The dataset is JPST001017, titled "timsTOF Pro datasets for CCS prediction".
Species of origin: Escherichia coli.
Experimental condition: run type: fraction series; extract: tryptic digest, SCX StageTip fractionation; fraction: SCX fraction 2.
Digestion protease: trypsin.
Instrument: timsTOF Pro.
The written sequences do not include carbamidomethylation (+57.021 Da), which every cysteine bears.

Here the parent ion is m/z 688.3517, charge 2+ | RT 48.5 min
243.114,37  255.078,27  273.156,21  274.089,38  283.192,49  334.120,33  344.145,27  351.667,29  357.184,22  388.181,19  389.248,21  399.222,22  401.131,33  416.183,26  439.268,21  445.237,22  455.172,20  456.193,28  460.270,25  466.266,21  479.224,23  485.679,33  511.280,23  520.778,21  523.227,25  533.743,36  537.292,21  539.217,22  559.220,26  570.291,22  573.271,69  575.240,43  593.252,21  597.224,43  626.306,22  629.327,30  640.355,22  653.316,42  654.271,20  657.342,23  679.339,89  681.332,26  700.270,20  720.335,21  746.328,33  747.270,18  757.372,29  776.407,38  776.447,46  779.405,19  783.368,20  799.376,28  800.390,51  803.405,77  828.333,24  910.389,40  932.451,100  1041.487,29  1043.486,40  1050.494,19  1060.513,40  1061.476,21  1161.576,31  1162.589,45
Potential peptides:
- TLTQEDVEALEK (confidence 0.90)
Elemental formula: C58H98N14O24
Bonds covered: 5 of 11
Source protein: Threonine--tRNA ligase (thrS, Q8XE27)
Peak labels:
mz,ion
460.27,y4
679.34,parent-H2O(2+)
803.41,y7
932.45,y8
1043.49,y9-NH3
1060.51,y9
1161.58,y10